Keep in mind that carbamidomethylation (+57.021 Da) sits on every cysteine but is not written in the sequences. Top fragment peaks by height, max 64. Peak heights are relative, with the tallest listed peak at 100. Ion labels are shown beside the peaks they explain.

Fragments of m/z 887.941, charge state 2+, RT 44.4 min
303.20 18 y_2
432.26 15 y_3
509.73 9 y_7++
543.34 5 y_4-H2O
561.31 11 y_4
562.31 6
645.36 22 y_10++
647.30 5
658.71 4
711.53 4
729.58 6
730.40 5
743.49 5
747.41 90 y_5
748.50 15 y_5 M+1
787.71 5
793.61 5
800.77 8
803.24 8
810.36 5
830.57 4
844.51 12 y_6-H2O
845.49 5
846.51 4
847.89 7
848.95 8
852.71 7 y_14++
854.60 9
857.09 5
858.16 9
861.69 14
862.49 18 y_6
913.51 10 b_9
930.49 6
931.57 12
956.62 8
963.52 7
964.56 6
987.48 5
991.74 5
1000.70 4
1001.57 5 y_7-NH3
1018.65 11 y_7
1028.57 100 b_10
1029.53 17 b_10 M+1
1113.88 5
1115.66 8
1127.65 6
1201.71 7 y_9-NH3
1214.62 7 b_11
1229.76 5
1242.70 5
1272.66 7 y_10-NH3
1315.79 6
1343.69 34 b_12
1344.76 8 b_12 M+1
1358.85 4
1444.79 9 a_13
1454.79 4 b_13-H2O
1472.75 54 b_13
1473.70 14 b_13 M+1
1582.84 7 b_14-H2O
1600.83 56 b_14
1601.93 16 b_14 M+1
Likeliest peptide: AVSVEAAERDWEEKR
Match confidence: 0.99
Formula: C75H119N23O27
Matched intensity: 73%
Stretches of unproven order: V2-E5, A6-E8

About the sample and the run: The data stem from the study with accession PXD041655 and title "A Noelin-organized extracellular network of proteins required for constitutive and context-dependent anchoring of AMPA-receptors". Species listed for the study: Mus musculus and Rattus norvegicus. Recorded for this sample: method: Orbitrap Elite, nanoLC-MS/MS, CID top-10, positive; genotype: Noelin-1 knockout; treatment: affinity purification with anti-Noelin-1 antibody (commercial). Proteins were proteolysed with trypsin. Ion dissociation was performed by CID. Fragments were measured at unit resolution, so match them within 0.5 m/z.